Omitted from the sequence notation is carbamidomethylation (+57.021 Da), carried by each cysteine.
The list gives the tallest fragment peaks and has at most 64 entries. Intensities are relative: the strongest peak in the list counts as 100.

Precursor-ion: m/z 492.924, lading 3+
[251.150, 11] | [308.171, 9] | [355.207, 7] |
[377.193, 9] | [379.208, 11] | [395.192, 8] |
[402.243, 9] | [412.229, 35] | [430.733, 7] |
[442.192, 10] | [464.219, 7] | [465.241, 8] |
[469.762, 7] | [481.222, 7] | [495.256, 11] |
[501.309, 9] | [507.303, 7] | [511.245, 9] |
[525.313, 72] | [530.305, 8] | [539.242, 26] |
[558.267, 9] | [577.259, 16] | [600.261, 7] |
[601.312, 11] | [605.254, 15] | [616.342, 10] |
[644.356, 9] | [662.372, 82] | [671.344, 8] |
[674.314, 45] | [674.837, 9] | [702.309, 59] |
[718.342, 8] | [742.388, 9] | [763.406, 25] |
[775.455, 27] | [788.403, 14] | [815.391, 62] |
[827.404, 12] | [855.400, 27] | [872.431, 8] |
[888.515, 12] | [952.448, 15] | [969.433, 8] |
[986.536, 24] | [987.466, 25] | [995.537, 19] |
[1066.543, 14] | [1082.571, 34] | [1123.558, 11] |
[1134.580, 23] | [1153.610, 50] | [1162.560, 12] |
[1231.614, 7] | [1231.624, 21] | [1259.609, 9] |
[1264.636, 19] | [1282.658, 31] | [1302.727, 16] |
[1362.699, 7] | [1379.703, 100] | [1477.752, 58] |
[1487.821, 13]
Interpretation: PPEASGYLHIGHAK (prob. 99%)
Chemical formula: C67H101N19O19; Bond coverage: 12 of 13; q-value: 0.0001; Cleavage: one end was not made by the enzyme; Residues whose order the peaks leave open: A13-K14
Labelled peaks:
y13	1379.703
y6	662.372
y5	525.313
b8	815.391
b7	702.309
y11	1153.610
a7	674.314
y4	412.229
y10	1082.571
y12	1282.658
y7	775.455
b6	539.242
y9	995.537
y12-H2O	1264.636
b9	952.448
internal PEASGY	605.254
internal LH	251.150
internal IGHA	379.208
internal PEASG	442.192
internal HIG	308.171
b12	1259.609
b4	395.192
y8²⁺	469.762
y3	355.207
a12	1231.614

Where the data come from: The sample comes from Mus musculus. Recorded for this sample: treatment: proximity-dependent biotinylation of Lima1 interactors; extract: anti-biotin antibody enrichment of biotinylated peptides. Digestion protease: trypsin. The measurements were made on timsTOF Pro. The software merged each recognised isotope cluster into one peak at charge 1.